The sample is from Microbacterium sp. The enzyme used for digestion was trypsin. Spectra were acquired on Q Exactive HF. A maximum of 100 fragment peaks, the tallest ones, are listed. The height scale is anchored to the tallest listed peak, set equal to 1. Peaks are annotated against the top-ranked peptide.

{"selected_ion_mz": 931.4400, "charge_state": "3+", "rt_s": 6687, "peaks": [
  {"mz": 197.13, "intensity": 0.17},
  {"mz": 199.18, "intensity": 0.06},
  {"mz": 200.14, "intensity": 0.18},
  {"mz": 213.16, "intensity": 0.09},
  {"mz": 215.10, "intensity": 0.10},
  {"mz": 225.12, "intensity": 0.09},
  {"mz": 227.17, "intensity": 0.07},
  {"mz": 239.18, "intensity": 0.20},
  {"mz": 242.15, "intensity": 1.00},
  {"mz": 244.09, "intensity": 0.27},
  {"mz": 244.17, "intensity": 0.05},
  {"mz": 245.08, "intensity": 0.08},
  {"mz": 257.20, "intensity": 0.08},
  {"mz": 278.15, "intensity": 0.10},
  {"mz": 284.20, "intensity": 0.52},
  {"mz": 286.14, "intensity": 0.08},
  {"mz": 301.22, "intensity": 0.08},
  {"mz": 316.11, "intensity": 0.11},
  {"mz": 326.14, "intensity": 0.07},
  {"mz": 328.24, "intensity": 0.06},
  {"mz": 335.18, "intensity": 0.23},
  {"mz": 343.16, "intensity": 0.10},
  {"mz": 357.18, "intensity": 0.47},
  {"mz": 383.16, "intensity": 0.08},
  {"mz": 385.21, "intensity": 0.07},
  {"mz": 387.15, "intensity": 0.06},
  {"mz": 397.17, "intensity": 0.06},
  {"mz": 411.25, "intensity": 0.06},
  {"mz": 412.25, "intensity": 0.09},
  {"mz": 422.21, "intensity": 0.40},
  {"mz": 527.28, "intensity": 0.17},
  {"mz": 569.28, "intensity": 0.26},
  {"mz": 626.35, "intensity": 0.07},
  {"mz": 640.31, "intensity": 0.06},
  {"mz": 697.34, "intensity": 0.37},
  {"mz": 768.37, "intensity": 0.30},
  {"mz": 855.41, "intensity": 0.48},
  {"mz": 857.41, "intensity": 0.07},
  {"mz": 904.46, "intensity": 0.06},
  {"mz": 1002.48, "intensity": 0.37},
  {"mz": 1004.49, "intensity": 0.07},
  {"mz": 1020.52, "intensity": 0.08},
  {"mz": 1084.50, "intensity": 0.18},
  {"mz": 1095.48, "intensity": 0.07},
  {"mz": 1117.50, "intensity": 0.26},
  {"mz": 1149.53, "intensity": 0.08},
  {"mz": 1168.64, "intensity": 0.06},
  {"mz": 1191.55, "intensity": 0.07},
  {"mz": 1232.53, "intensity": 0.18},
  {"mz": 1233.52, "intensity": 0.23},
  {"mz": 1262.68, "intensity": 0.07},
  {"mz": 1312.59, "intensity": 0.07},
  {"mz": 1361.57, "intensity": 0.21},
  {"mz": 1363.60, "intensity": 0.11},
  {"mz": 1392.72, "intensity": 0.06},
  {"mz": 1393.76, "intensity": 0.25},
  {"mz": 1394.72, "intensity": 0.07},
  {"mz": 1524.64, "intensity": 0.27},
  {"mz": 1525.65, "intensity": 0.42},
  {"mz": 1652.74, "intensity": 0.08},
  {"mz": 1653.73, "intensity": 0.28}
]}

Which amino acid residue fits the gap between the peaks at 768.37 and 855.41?
The spacing comes out at 87.04. That corresponds to serine (S), residue mass 87.03.

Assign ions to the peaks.
278.15 (y(2) +MK), 335.18 (y(3) +G), 422.21 (y(4) +S), 569.28 (y(5) +F), 640.31 (y(6) +A), 697.34 (y(7) +G), 768.37 (y(8) +A), 855.41 (y(9) +S), 1002.48 (y(10) +F), 1117.50 (y(11) +D), 1232.53 (y(12) +D), 1361.57 (y(13) +E), 1524.64 (y(14) +Y), 1652.74 (y(15) +K), 284.20 (b(3) +GLL), 412.25 (b(4) +Q), 527.28 (b(5) +D), 626.35 (b(6) +V), 199.18 (int(LL-CO)), 200.14 (int(AK)), 215.10 (int(DV)), 227.17 (int(LL)), 242.15 (int(LQ)), 244.09 (int(QD)), 245.08 (int(DE)), 257.20 (int(KK)), 286.14 (int(DVA)), 316.11 (int(ADE)), 328.24 (int(AKK)), 343.16 (int(QDV)), 357.18 (int(LQD)), 387.15 (int(ADEA)), 1525.65 (y(14) isotope)

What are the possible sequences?
GLLQDVADEAKKYEDDFSAGAFSGMK
Confidence: 0.99

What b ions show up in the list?
b3, b4, b5 and b6.

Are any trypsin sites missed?
2 found, after K11 and K12.

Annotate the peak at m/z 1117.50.
The ion y(11) accounts for m/z 1117.50: the last 11 residues (DFSAGAFSGMK), charge 1+.